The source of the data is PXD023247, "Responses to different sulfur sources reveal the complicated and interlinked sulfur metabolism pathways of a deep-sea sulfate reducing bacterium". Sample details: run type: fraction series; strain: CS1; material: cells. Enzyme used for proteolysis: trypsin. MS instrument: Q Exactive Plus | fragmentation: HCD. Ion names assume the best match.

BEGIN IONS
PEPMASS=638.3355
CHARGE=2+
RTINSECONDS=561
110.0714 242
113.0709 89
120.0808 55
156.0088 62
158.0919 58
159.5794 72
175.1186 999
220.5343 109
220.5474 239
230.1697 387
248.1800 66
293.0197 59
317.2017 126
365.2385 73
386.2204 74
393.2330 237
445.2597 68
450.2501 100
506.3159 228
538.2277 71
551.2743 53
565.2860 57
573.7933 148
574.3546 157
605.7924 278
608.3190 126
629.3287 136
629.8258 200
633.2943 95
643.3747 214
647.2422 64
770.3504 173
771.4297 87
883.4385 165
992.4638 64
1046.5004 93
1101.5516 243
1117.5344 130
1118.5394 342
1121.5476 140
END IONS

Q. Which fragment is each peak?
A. {"175.1186": "y1 +R", "633.2943": "y5", "770.3504": "y6 +H", "883.4385": "y7 +L", "393.2330": "b1 +(tmt)-Y", "506.3159": "b2 +L", "643.3747": "b3 +H", "771.4297": "b4 +Q", "386.2204": "b4 2+", "450.2501": "b5 2+ +Q", "1101.5516": "b7 +SD", "551.2743": "b7 2+", "158.0919": "y1-NH3", "365.2385": "a1", "629.3287": "parent-H2O 2+", "629.8258": "parent-NH3 2+", "110.0714": "immonium H", "230.1697": "tag ion"}

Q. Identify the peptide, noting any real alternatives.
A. (tmt)-YLHQQSDR
Reliability: very high
Alternatives: n/a

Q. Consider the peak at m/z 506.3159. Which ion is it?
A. That peak, m/z 506.3159, is b2: the first 2 residues (YL), charge 1+.